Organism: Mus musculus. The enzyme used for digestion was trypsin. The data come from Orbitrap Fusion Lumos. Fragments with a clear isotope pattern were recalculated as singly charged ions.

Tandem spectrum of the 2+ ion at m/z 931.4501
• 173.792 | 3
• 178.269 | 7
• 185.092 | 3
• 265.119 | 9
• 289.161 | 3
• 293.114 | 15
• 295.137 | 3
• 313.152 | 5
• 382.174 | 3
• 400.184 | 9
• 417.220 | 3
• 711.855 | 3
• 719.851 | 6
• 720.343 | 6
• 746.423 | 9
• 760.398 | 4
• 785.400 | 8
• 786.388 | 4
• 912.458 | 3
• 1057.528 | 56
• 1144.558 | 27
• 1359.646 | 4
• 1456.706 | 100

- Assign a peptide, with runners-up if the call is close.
  EYLPSQSPEATELQNR
Reliability: secure, 99%

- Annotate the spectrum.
  y(2) at 289.161; y(3) at 417.220; y(6) at 760.398; y(9) at 1057.528; y(10) at 1144.558; y(12) at 1359.646; y(13) at 1456.706; y(14)++ at 785.400; b(2) at 293.114; y(13)-H2O++ at 719.851; y(13)-NH3++ at 720.343; a(2) at 265.119; int(PS) at 185.092; int(PSQ) at 313.152; int(PSQS) at 400.184

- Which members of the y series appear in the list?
  y2, y3, y6, y9, y10, y12, y13 and y14.

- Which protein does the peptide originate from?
  Nesprin-2 (Syne2, Q6ZWQ0), residues 6604 to 6619.